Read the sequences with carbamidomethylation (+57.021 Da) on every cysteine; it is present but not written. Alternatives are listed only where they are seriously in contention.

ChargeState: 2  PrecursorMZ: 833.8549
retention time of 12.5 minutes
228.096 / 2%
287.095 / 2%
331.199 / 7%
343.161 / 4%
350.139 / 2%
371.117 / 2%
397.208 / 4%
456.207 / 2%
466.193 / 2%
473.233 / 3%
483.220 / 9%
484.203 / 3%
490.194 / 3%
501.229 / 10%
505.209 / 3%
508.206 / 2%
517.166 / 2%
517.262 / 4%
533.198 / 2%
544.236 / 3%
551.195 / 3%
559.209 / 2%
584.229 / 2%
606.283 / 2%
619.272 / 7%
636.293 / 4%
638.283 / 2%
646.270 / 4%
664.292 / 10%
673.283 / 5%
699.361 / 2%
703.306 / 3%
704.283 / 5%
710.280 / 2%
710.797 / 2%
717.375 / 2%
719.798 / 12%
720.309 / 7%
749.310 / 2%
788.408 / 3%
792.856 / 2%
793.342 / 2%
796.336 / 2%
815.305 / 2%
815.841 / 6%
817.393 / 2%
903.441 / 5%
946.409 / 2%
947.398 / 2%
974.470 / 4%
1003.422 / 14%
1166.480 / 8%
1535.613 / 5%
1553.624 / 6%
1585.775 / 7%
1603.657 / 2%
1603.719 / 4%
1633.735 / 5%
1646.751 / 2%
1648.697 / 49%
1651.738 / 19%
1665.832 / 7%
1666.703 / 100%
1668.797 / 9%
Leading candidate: IDNGTYGICEM(ox)SYK (99%)
Modifications: oxidation on M11
Monoisotopic mass: 1665.7015 Da
Error: -3.7 ppm
Share of listed intensity explained: 52%
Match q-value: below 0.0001
Taxon: Akkermansia muciniphila
Stretches of unproven order: G4-T5, I8-C9, S12-K14
Peak assignments:
228.096 / 2% ?
287.095 / 2% internal DNG
331.199 / 7% ?
343.161 / 4% b3
350.139 / 2% ?
371.117 / 2% ?
397.208 / 4% y3
456.207 / 2% ?
466.193 / 2% ?
473.233 / 3% a5
483.220 / 9% b5-H2O
484.203 / 3% b5-NH3
490.194 / 3% ?
501.229 / 10% b5
505.209 / 3% ?
508.206 / 2% ?
517.166 / 2% ?
517.262 / 4% ?
533.198 / 2% ?
544.236 / 3% y4
551.195 / 3% ?
559.209 / 2% ?
584.229 / 2% ?
606.283 / 2% ?
619.272 / 7% ?
636.293 / 4% a6
638.283 / 2% ?
646.270 / 4% ?
664.292 / 10% b6
673.283 / 5% y5
699.361 / 2% ?
703.306 / 3% b7-H2O
704.283 / 5% b7-NH3
710.280 / 2% ?
710.797 / 2% y12-H2O++
717.375 / 2% ?
719.798 / 12% y12++
720.309 / 7% ?
749.310 / 2% ?
788.408 / 3% ?
792.856 / 2% ?
793.342 / 2% ?
796.336 / 2% ?
815.305 / 2% y6-H2O
815.841 / 6% ?
817.393 / 2% ?
903.441 / 5% ?
946.409 / 2% y7
947.398 / 2% ?
974.470 / 4% ?
1003.422 / 14% y8
1166.480 / 8% y9
1535.613 / 5% y13-H2O
1553.624 / 6% y13
1585.775 / 7% ?
1603.657 / 2% ?
1603.719 / 4% ?
1633.735 / 5% ?
1646.751 / 2% ?
1648.697 / 49% ?
1651.738 / 19% ?
1665.832 / 7% ?
1666.703 / 100% precursor
1668.797 / 9% ?

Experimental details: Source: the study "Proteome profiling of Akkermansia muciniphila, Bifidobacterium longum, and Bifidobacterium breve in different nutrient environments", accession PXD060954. Species: Akkermansia muciniphila ATCC BAA-835. Recorded for this sample: strain: ATCC BAA-835; treatment: monoculture; medium: BHI base medium; material: cell pellet; time: 24 h. The peptides come from proteins digested with trypsin. The peptides were measured on timsTOF Pro.